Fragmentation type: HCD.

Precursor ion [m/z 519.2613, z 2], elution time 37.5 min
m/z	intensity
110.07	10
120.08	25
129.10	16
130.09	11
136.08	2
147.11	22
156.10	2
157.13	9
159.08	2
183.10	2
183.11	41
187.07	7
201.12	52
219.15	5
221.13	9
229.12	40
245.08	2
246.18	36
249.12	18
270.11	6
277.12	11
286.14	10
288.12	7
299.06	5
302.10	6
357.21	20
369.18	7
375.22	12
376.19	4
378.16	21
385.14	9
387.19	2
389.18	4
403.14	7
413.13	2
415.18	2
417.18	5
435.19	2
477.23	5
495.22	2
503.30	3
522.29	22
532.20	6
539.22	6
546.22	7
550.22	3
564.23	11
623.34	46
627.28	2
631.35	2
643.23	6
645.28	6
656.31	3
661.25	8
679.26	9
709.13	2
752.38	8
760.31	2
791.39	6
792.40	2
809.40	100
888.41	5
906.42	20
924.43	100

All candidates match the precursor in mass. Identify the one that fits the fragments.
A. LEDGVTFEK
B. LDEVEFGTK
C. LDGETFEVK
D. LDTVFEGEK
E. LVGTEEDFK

Option C: LDGETFEVK. Series b and y, matched ions: 4 for A, 4 for B, 11 for C, 4 for D and 2 for E.

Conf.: almost certain, 99%
Peaks accounted for:
y1	147.11
y2	246.18
y3	375.22
y4	522.29
y5	623.34
y6	752.38
y7	809.40
y8	924.43
b2	229.12
b3	286.14
b4	415.18
y1-H2O	129.10
y1-NH3	130.09
y3-H2O	357.21
y7-H2O	791.39
y8-H2O	906.42
b6-H2O	645.28
a2	201.12
a4	387.19
internal GE-CO	159.08
internal GE	187.07
internal TF-CO	221.13
internal TF	249.12
internal GET-H2O	270.11
internal FE	277.12
internal GET	288.12
internal DGE	302.10
internal FEV	376.19
internal ETF	378.16
internal DGET	403.14
internal GETF	435.19
internal TFEV	477.23
F immonium	120.08